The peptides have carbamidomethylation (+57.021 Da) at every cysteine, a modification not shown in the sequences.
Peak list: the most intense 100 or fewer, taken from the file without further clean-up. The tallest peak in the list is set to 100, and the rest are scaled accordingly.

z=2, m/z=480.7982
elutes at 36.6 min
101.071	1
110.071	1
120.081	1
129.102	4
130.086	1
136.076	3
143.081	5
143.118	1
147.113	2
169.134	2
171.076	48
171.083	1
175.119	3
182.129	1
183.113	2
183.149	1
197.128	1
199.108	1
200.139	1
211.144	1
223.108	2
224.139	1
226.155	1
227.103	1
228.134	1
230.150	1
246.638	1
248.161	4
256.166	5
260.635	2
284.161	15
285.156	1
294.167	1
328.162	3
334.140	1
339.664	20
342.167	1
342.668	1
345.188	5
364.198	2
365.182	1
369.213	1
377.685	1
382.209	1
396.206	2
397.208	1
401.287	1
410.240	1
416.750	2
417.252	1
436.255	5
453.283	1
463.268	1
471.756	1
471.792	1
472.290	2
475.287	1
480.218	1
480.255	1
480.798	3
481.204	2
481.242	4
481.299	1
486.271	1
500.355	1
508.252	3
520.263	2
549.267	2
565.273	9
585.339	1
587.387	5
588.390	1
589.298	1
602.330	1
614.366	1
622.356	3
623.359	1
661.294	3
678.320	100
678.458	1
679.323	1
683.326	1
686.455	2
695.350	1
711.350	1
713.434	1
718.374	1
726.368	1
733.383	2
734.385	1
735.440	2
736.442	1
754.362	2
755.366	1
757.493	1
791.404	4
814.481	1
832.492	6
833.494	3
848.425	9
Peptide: KPLFGAVTK - 90%
Elemental formula: C46H77N11O11 | Theoretical neutral mass: 959.5804 Da | Error: +1.5 ppm | Explained intensity: 11% | Backbone bonds with an ion: 7 of 8 | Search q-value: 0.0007 | From protein: Fibrillin-1 (FBN1, P35555) | Location: 672-680 | Measured neutral mass: 959.582 Da | Termini: one end was not made by the enzyme
Peak identities: 120.08 is Imm-F; 129.10 is y1-H2O; 130.09 is y1-NH3; 147.11 is y1; 226.16 is b2; 230.15 is y2-H2O; 248.16 is y2; 416.75 is y8++; 417.25 is y8++ isotope; 471.79 is parent-H2O++; 475.29 is y5; 480.80 is parent++; 481.30 is parent++ isotope; 614.37 is b6; 622.36 is y6; 623.36 is y6 isotope; 713.43 is b7; 735.44 is y7; 736.44 is y7 isotope; 814.48 is b8; 832.49 is y8; 833.49 is y8 isotope

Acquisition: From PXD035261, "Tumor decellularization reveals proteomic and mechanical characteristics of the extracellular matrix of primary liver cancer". The sample originates from Homo sapiens. Digest: trypsin. Mass spectrometer: Orbitrap Fusion Lumos. Fragmentation method: HCD.